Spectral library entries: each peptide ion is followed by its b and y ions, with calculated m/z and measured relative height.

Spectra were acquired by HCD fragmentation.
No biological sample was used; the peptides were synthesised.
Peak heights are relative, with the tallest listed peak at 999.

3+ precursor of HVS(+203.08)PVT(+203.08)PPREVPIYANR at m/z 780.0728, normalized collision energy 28
175.119 30 y1
237.135 999 b2
527.246 20 b3
656.362 60 y11²⁺
733.399 20 y6
808.426 30 y12²⁺
857.960 20 y13²⁺
906.486 490 y14²⁺
1051.542 370 y15²⁺
1101.076 40 y16²⁺

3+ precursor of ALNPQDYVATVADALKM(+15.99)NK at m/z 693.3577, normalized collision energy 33
147.113 90 y1
185.128 849 b2
261.156 120 y2
299.171 410 b3
360.707 90 y6²⁺
408.191 240 y3
418.221 30 y7²⁺
453.739 110 y8²⁺
503.273 90 y9²⁺
536.286 220 y4
553.797 120 y10²⁺
589.316 290 y11²⁺
638.850 150 y12²⁺
649.370 170 y5
720.407 400 y6
777.895 360 y14²⁺
835.434 340 y7
841.925 170 y15²⁺
890.451 999 y16²⁺
906.471 549 y8
947.472 110 y17²⁺
1005.540 230 y9
1106.587 230 y10
1177.625 380 y11
1276.693 160 y12
1439.756 30 y13
1554.783 60 y14

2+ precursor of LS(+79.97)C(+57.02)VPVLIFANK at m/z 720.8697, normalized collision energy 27
147.113 20 y1
261.156 30 y2
281.090 20 b2
332.193 40 y3
441.120 20 b3
451.279 80 y8²⁺
479.261 150 y4
540.189 40 b4
592.345 50 y5
705.429 50 y6
804.498 30 y7
901.551 999 y8
962.478 10 b8
1000.619 50 y9
1160.650 40 y10

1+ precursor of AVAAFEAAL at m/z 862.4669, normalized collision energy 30
132.102 60 y1
171.113 90 b2
203.139 80 y2
242.150 969 b3
274.176 120 y3
313.187 999 b4
460.255 270 b5
589.298 569 b6
660.335 430 b7
731.372 80 b8

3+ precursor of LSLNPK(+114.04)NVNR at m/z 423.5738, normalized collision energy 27
175.119 60 y1
201.123 200 b2
289.162 100 y2
372.709 30 y5²⁺
388.230 100 y3
421.236 999 y6²⁺
428.250 80 b4
478.257 210 y7²⁺
502.273 480 y4
525.303 10 b5
534.799 30 y8²⁺
578.315 90 y9²⁺
744.411 50 y5
841.464 350 y6
955.507 80 y7

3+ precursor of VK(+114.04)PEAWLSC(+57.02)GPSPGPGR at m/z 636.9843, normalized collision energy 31
175.119 80 y1
232.140 10 y2
242.137 260 y5²⁺
285.653 10 y6²⁺
329.193 100 y3
334.180 200 y7²⁺
342.214 220 b2
362.690 60 y8²⁺
386.215 120 y4
413.216 120 b6²⁺
442.706 150 y9²⁺
469.758 40 b7²⁺
483.267 859 y5
486.222 60 y10²⁺
513.274 70 b8²⁺
542.764 20 y11²⁺
570.299 200 y6
639.346 280 b5
667.352 879 y7
724.374 999 y8
784.370 60 y15²⁺
825.425 649 b6
884.404 500 y9
938.509 140 b7
971.436 699 y10
1025.542 50 b8
1084.520 120 y11
1185.572 20 b9
1242.594 40 b10

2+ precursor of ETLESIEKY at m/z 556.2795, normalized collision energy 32
182.081 999 y1
231.098 420 b2
310.176 669 y2
344.182 80 b3
439.219 380 y3
552.303 310 y4
639.335 669 y5
768.377 539 y6
881.461 440 y7
982.509 50 y8

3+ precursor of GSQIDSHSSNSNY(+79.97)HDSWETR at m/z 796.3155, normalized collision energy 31
145.061 40 b2
175.119 90 y1
273.119 330 b3
276.167 519 y2
386.203 80 b4
405.209 100 y3
465.707 190 y7²⁺
501.230 30 b5
587.222 100 y8²⁺
591.289 80 y4
644.243 80 y9²⁺
678.321 390 y5
687.759 160 y10²⁺
725.321 100 b7
729.270 60 b13²⁺
744.781 80 y11²⁺
788.297 200 y12²⁺
793.348 350 y6
797.800 70 b14²⁺
812.353 30 b8
831.813 549 y13²⁺
855.313 140 b15²⁺
898.829 40 b16²⁺
900.342 320 y14²⁺
930.406 290 y7
943.858 589 y15²⁺
1001.372 999 y16²⁺
1013.428 70 b10
1056.390 140 b18²⁺
1057.914 529 y17²⁺
1173.436 30 y8
1287.479 80 y9
1457.533 40 b13
1662.618 30 y13

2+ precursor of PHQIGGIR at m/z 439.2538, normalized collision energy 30
175.119 80 y1
235.119 669 b2
345.224 20 y3
363.178 90 b3
390.727 849 y7²⁺
402.246 180 y4
515.330 380 y5
590.305 20 b6
643.389 999 y6
703.389 10 b7
780.448 160 y7

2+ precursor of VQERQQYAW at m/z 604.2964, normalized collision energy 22
205.097 999 y1
228.134 190 b2
276.134 669 y2
357.177 30 b3
385.201 130 b6²⁺
439.198 100 y3
466.733 440 b7²⁺
502.251 579 b8²⁺
513.278 40 b4
554.762 50 y8²⁺
567.256 20 y4
641.337 50 b5
769.395 210 b6
851.416 30 y6
932.458 360 b7
980.458 140 y7
1003.496 619 b8
1108.517 10 y8